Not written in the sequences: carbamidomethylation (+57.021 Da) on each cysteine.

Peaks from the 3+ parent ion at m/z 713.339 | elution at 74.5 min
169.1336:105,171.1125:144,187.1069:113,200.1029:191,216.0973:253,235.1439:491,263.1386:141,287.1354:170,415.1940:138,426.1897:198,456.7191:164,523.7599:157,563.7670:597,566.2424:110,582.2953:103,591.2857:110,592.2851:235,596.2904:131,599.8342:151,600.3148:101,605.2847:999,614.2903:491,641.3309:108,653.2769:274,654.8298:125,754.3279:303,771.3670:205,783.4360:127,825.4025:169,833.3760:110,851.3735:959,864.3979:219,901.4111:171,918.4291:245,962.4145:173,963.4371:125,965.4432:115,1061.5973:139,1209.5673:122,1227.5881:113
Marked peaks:
566.24 y4
653.28 y5 +S
754.33 y6 +T
851.37 y7 +P
426.19 y7++
216.10 b2 +TN
287.14 b3 +A
415.19 b4 +Q
771.37 b7 +LDQ
918.43 b8 +F
833.38 y7-H2O
962.41 y8-NH3
901.41 b8-NH3
Rank 1: TNAQLDQFVAAQPTSCQMK
Reliability: firm, 99%
Mods: only the fixed ones | Theoretical neutral mass: 2136.9932 Da | Bond coverage: 9 of 18 | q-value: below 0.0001 | Protein's organism: Cupriavidus metallidurans | Order taken from the database: T1-N2, L5-Q7, V9-Q12, C16-K19

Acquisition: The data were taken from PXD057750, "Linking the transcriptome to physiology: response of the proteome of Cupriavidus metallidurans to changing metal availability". Sampled organism(s): Cupriavidus metallidurans CH34. Proteins were digested with trypsin. MS instrument: Orbitrap Exploris 480 | fragmentation: HCD.